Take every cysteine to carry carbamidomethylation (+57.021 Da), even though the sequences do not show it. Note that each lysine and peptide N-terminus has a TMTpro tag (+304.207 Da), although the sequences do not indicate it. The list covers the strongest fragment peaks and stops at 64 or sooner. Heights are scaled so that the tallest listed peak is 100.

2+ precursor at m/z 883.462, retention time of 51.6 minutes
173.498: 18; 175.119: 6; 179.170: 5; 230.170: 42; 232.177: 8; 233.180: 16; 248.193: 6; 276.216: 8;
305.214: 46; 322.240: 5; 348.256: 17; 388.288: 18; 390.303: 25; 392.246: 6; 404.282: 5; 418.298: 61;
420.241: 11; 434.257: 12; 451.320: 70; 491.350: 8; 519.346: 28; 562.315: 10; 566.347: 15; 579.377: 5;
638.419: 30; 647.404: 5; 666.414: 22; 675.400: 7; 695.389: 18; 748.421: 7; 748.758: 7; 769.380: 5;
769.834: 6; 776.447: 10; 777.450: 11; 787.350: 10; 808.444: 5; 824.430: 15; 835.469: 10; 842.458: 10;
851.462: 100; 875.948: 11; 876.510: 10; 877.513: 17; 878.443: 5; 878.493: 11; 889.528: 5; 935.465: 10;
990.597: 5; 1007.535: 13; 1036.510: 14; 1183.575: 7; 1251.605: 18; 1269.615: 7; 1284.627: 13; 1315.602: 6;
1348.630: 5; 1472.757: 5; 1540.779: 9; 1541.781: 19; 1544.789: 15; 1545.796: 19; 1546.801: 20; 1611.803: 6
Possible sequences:
  LTFM[Oxidation]EEEDK (confident)
Explained intensity: 55%
Backbone bonds with an ion: 7 of 8
Precursor neutral mass: 1764.909 Da
Order not fixed by the main ion series: M4-E5
Interpreted peaks: [(305.214, "intact tag"), (390.303, "a1"), (418.298, "b1"), (451.320, "y1"), (491.350, "a2"), (519.346, "b2"), (566.347, "y2"), (638.419, "a3"), (666.414, "b3"), (695.389, "y3"), (824.430, "y4"), (851.462, "prec-CH4SO²⁺"), (878.493, "b5-CH4SO"), (935.465, "y5-H2O"), (1007.535, "b6-CH4SO"), (1036.510, "y6-CH4SO"), (1183.575, "y7-CH4SO"), (1251.605, "b8-CH4SO"), (1284.627, "y8-CH4SO"), (1315.602, "b8"), (1348.630, "y8")]

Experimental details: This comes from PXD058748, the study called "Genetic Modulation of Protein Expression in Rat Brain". Taxonomy: Rattus norvegicus. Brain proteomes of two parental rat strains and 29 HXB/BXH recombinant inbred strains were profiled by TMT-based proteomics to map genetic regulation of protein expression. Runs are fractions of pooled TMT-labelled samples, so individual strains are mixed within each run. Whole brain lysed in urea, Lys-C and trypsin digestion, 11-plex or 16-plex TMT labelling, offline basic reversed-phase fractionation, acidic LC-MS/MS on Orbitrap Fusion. Experimental condition: material: whole brain. Protein digestion was performed with trypsin. The instrument in this experiment was Orbitrap Fusion; ions were fragmented by HCD.